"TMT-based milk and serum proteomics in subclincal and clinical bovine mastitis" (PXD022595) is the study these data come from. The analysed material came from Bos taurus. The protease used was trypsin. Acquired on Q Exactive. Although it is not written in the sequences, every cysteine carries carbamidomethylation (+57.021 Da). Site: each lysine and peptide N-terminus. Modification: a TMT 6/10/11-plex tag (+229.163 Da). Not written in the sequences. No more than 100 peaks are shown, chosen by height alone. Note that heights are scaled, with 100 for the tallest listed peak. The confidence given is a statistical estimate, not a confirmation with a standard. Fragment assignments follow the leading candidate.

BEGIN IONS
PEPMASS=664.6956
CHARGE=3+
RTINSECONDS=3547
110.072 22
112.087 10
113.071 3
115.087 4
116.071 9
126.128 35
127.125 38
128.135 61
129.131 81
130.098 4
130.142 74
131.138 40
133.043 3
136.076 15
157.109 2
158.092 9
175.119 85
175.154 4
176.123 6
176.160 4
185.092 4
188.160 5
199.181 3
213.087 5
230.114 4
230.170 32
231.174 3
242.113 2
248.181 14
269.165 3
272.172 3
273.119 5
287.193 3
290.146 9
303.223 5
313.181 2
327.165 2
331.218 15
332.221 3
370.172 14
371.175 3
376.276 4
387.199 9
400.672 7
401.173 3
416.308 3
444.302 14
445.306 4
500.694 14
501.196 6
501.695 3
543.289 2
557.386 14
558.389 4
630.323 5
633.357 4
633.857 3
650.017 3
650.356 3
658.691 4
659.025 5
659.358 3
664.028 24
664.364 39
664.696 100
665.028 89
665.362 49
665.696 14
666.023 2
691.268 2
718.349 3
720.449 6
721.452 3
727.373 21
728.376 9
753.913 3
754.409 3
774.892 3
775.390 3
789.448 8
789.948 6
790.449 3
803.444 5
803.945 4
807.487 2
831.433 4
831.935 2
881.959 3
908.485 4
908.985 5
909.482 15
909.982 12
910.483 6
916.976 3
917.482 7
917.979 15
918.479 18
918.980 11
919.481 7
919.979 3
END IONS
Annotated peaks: none made
Peptide call: unassigned
Neutral mass: 1991.065 Da